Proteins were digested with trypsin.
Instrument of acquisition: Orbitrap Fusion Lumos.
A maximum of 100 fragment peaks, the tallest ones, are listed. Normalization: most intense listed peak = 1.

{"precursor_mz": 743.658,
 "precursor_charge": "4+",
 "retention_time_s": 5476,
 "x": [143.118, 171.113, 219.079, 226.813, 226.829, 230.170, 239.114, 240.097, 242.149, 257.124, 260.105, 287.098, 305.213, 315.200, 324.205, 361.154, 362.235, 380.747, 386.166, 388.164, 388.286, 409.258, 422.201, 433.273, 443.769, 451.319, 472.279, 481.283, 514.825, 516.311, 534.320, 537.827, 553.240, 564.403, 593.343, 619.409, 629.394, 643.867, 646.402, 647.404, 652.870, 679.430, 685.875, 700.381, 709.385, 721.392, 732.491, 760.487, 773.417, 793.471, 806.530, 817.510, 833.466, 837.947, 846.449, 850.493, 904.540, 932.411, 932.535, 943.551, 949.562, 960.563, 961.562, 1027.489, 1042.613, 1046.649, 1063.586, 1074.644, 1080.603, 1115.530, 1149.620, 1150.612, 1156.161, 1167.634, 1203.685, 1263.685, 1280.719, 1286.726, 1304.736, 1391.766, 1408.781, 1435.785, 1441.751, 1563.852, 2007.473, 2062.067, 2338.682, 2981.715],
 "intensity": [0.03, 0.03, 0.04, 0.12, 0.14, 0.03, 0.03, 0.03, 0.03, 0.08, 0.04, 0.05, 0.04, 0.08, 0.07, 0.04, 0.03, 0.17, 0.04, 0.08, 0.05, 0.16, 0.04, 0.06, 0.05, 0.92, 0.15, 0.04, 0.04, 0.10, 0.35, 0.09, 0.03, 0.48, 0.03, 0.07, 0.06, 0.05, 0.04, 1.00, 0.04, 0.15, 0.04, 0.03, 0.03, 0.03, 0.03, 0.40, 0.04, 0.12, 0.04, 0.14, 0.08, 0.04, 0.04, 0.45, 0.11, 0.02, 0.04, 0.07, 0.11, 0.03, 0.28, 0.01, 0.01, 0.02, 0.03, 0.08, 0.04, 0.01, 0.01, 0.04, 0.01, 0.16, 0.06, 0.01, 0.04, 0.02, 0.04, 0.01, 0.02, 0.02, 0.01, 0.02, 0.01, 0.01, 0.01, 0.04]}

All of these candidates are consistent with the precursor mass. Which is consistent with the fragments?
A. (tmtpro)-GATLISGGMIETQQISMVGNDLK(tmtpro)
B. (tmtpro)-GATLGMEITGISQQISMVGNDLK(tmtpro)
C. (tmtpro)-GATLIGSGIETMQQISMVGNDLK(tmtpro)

Result: C, (tmtpro)-GATLIGSGIETMQQISMVGNDLK(tmtpro). Per candidate, the matched b and y ions number 19 for A, 16 for B and 22 for C.

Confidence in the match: 99%
What each peak is: 647.404 = b4, 451.319 = y1, 564.403 = y2, 850.493 = y5, 760.487 = b5, 534.320 = b3, 961.562 = b8, 1167.634 = y8, 679.430 = y3, 817.510 = b6, 793.471 = y4, 949.562 = y6, 904.540 = b7, 516.311 = b3-H2O, 1074.644 = b9, 388.164 = internal MQQ, 833.466 = y5-NH3, 257.124 = internal QQ, 943.551 = b8-H2O, 619.409 = a4, 433.273 = b2, 1203.685 = b10, 629.394 = b4-H2O, 287.098 = internal GND, 260.105 = internal MQ, 361.154 = internal TMQ, 305.213 = whole tag, 1080.603 = y7, 386.166 = internal VGND, 1304.736 = b11, 1150.612 = y8-NH3, 1280.719 = y9, 219.079 = internal SM, 932.535 = y6-NH3, 732.491 = a5, 362.235 = b1, 143.118 = internal IG-CO, 171.113 = internal IG, 242.149 = internal QI, 1435.785 = b12, 1408.781 = y10, 1286.726 = b11-H2O, 1046.649 = a9, 1149.620 = y8-H2O, 1263.685 = y9-NH3